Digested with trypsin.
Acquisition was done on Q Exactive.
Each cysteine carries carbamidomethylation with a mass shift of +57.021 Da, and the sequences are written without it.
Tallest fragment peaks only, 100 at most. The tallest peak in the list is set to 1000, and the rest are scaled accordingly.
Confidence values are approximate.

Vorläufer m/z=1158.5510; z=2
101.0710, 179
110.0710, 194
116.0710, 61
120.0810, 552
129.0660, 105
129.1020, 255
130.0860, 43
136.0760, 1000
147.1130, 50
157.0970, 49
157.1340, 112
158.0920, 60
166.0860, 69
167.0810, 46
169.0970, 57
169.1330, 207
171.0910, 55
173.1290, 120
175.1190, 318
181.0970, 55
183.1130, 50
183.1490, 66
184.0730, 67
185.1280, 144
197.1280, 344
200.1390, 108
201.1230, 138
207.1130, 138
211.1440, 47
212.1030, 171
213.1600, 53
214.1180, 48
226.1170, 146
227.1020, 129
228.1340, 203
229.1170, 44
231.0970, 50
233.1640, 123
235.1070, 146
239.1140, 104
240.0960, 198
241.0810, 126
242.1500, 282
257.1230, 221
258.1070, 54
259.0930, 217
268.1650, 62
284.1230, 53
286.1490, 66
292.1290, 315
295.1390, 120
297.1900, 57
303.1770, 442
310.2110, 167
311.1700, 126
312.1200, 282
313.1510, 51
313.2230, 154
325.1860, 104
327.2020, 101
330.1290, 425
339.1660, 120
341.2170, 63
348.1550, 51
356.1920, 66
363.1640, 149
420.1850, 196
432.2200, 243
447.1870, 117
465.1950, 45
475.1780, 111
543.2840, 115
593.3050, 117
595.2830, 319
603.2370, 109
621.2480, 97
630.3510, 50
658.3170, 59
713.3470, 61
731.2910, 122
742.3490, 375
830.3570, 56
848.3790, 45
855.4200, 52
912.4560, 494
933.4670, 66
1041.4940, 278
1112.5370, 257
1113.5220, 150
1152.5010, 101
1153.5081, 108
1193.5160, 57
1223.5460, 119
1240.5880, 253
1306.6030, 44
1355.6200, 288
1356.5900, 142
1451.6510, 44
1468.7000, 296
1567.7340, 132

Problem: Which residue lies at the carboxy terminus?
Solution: It is arginine (R).

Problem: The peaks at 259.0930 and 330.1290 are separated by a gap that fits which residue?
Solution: The interval measures 71.0360 and matches alanine (A), residue mass 71.0371.

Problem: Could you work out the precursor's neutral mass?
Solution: 2315.087 Da [(m/z − 1.00728) × 2].

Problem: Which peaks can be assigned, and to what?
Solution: 175.1190 y1, 303.1770 y2, 432.2200 y3, 595.2830 y4, 742.3490 y5, 912.4560 y7, 1041.4940 y8, 1112.5370 y9, 1240.5880 y10, 1355.6200 y11, 1468.7000 y12, 259.0930 b2, 330.1290 b3, 621.2480 b5, 848.3790 b7, 158.0920 y1-NH3, 286.1490 y2-NH3, 241.0810 b2-H2O, 312.1200 b3-H2O, 475.1780 b4-H2O, 603.2370 b5-H2O, 731.2910 b6-H2O, 830.3570 b7-H2O, 231.0970 a2, 200.1390 internal-QV-CO, 201.1230 internal-LD-CO, 207.1130 internal-AY-CO, 213.1600 internal-VL, 228.1340 internal-QV, 229.1170 internal-LD, 235.1070 internal-AY, 240.0960 internal-EQ-H2O, 257.1230 internal-QQ, 258.1070 internal-EQ, 292.1290 internal-YQ, 341.2170 internal-QVL, 356.1920 internal-QQV, 363.1640 internal-AYQ, 420.1850 internal-YQQ, 101.0710 imm(Q), 120.0810 imm(F), 136.0760 imm(Y)

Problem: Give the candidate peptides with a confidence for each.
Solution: EEAYQQVLDQAEGLFYEQR
Match probability: 0.90

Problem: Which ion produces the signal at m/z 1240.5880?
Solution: The ion y10 accounts for m/z 1240.5880: the last 10 residues (QAEGLFYEQR), charge 1+.

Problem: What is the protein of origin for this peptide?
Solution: GAF domain nucleotide-binding protein (NCU01163, Q1K867), residues 16 to 34.